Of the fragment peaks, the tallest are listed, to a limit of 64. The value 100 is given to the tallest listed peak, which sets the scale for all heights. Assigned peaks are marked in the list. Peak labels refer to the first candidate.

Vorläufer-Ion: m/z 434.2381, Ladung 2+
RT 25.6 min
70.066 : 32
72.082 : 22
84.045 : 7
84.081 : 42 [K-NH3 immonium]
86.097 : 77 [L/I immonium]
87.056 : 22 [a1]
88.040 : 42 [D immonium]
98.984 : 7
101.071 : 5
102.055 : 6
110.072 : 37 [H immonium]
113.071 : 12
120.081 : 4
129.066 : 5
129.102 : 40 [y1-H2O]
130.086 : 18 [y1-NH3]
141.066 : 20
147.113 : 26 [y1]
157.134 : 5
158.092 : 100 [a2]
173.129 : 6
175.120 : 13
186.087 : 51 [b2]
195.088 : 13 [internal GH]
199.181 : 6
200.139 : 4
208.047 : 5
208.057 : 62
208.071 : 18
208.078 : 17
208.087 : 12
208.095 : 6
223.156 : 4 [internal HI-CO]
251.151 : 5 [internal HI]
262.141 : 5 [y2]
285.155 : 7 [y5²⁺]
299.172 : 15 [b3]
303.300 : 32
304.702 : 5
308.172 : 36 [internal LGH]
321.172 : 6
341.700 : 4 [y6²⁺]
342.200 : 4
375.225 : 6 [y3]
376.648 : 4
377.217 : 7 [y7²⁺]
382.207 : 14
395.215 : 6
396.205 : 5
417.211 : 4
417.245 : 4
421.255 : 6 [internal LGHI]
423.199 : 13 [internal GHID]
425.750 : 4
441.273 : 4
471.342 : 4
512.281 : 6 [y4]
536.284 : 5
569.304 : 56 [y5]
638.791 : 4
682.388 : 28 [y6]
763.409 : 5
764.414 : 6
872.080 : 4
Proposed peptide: NALGHIDK (confidence 0.99)
Formula: C37H62N12O12 | Calculated monoisotopic mass: 866.4610 Da | Backbone bonds with an ion: 7 of 7 | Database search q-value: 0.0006 | Measured neutral mass: 866.462 Da | Residues the ladder does not order: none

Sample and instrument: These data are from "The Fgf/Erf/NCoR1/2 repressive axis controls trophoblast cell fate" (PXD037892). Sample source (organism): Mus musculus. Conditions of this sample: strain: TSGFP trophoblast stem cell line; material: trophoblast stem cells; genotype: Tbl1x-3xFlag overexpression; treatment: PD0325901; dose: 3 µM; extract: anti-FLAG co-immunoprecipitation of nuclear extract, on-bead digest; method: Q Exactive HF. Enzymatic digestion was performed using trypsin. The spectra were recorded with HCD fragmentation.